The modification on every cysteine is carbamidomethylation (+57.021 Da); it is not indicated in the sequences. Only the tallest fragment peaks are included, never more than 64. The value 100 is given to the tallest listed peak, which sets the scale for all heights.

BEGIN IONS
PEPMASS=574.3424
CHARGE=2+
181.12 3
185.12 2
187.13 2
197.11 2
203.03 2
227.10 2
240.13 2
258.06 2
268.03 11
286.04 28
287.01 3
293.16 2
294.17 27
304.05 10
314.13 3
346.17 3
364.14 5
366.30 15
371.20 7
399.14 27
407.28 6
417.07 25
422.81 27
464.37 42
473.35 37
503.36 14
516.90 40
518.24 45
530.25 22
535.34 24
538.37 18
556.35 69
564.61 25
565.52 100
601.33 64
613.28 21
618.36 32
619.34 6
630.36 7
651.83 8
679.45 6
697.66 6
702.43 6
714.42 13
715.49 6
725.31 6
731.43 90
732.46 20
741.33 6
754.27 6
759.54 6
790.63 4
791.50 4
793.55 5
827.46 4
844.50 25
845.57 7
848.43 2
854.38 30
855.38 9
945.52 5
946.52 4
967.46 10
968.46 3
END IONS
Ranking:
1. LIQEEQILR(+6.02) - 98%
Theoretical neutral mass: 1146.6704 Da | Backbone bonds with an ion: 6 of 8 | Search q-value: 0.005 | Residues whose order the peaks leave open: none
Matched peaks: 181.12: y1 | 294.17: y2 | 407.28: y3 | 535.34: y4 | 268.03: y4²⁺ | 793.55: y6 | 227.10: b2 | 613.28: b5 | 741.33: b6 | 854.38: b7 | 967.46: b8 | 518.24: y8²⁺ or y4-NH3 | 565.52: precursor-H2O²⁺ | 855.38: b7 iso1 | 968.46: b8 iso1

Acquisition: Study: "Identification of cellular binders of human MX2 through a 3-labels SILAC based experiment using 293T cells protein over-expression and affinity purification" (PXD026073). Origin (species): Homo sapiens. Protease used: trypsin. Recorded on LTQ Orbitrap Velos. Fragment masses are of low resolution, good to about 0.5 m/z.